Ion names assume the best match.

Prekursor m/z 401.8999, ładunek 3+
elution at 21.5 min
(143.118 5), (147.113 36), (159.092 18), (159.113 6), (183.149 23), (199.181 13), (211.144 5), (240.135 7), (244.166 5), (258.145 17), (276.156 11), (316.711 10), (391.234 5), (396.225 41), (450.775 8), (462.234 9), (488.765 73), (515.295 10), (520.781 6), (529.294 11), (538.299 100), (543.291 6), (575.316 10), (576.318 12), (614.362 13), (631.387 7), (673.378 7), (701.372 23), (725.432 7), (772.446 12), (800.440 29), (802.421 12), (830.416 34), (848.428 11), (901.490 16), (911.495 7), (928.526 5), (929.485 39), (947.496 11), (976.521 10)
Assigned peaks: 147.113: y1 +K | 276.156: y2 +E | 462.234: y3 +W | 976.521: y8 | 488.765: y8++ | 538.299: y9++ +V | 529.294: b9++ | 258.145: y2-H2O | 211.144: b2-NH3 | 725.432: b7-NH3 | 520.781: b9-NH3++ | 396.225: p-NH3+++ | 159.092: imm. W
Proposed peptide: KVSVRTAWEK
Estimated confidence: 0.99
Mods: none | Monoisotopic mass: 1202.6772 Da | Precursor mass error: +0.6 ppm | Matched intensity: 50% | Taxon: Homo sapiens | Stretches of unproven order: S3-A7

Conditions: Organisms in this study: Homo sapiens and Mus musculus. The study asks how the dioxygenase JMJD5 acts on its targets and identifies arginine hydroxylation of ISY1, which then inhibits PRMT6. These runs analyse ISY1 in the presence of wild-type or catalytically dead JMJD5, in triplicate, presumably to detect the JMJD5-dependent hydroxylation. Sample conditions: genotype: JMJD5 wild type. Proteins were subjected to digestion with trypsin. Measured on Orbitrap Fusion Lumos (HCD).